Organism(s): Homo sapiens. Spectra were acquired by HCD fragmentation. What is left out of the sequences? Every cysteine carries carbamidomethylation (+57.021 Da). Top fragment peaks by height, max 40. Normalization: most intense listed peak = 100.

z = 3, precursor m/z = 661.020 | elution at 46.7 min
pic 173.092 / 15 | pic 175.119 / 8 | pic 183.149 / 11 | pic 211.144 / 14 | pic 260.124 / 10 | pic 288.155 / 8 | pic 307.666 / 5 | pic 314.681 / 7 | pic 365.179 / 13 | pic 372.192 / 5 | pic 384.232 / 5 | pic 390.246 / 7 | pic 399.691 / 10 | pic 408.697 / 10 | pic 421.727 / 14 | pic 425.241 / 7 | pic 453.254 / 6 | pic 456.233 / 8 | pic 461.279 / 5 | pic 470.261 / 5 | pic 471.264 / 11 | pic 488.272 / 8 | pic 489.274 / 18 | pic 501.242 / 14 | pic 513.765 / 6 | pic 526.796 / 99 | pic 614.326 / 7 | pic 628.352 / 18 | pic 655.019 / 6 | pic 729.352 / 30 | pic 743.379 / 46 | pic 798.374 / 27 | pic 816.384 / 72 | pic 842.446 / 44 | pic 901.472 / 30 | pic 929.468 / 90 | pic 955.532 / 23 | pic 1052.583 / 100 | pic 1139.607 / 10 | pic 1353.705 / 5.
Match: RETNLDSLPLVDTHSKR (confidence 99%)
Monoisotopic mass: 1980.0389 Da
Explained intensity: 89%
Bond coverage: 11 of 16
Measured neutral mass: 1980.038 Da
Order taken from the database: R1-N4, T13-H14, S15-K16
Peak identities:
- 175.119: y1
- 390.246: y3
- 628.352: y5
- 314.681: y5²⁺
- 743.379: y6
- 372.192: y6²⁺
- 842.446: y7
- 421.727: y7²⁺
- 955.532: y8
- 1052.583: y9
- 526.796: y9²⁺
- 501.242: b4
- 614.326: b5
- 307.666: b5²⁺
- 729.352: b6
- 365.179: b6²⁺
- 816.384: b7
- 408.697: b7²⁺
- 929.468: b8
- 513.765: b9²⁺
- 1139.607: b10
- 1353.705: b12
- 798.374: b7-H2O
- 399.691: b7-H2O²⁺
- 456.233: b8-H2O²⁺
- 901.472: a8
- 655.019: precursor-H2O³⁺
- 183.149: internal LP-CO
- 211.144: internal LP
- 425.241: internal PLVD